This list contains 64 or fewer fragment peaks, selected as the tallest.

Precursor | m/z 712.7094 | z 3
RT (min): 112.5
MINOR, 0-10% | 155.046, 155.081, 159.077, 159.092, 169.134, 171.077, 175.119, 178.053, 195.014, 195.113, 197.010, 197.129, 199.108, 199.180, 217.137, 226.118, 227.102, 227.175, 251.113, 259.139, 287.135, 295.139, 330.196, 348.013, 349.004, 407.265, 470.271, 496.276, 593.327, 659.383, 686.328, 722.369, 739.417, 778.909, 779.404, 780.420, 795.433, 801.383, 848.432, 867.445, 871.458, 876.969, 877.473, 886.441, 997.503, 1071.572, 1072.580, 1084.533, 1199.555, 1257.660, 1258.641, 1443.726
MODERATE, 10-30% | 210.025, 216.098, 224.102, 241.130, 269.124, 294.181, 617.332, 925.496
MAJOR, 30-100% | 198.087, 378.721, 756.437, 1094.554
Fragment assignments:
175.119,y1
659.383,y6
330.196,y6 2+
756.437,y7
378.721,y7 2+
871.458,y8
1071.572,y10
1257.660,y11
1443.726,y13
722.369,y13 2+
778.909,y14 2+
876.969,y16 2+
925.496,y17 2+
216.098,b3
287.135,b4
259.139,y2-NH3
739.417,y7-NH3
198.087,b3-H2O
269.124,b4-H2O
159.077,AS internal
169.134,PV-CO internal
195.113,PP internal
197.129,PV internal
294.181,PPV internal
407.265,PPVL internal
496.276,PVLGE internal
593.327,PPVLGE internal
159.092,Imm-W
779.404,y14 2+ iso1
877.473,y16 2+ iso1
1072.580,y10 iso1
Candidate sequences:
1. GASAPPVLGEWSLDPPKASTR (secure)
Elemental formula: C95H150N26O30
Monoisotopic mass: 2135.1011 Da
Matched intensity: 63%
Bond coverage: 11 of 20
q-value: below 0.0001
Source protein: Uncharacterized protein (LtaPh_0202800, A0A640K837)
Species: Leishmania tarentolae
Neutral mass: 2135.106 Da

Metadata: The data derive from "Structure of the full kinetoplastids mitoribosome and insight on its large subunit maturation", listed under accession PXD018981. Species listed for the study: Leishmania tarentolae and Trypanosoma cruzi cruzi. Digestion enzyme: trypsin. Setup: Q Exactive, HCD.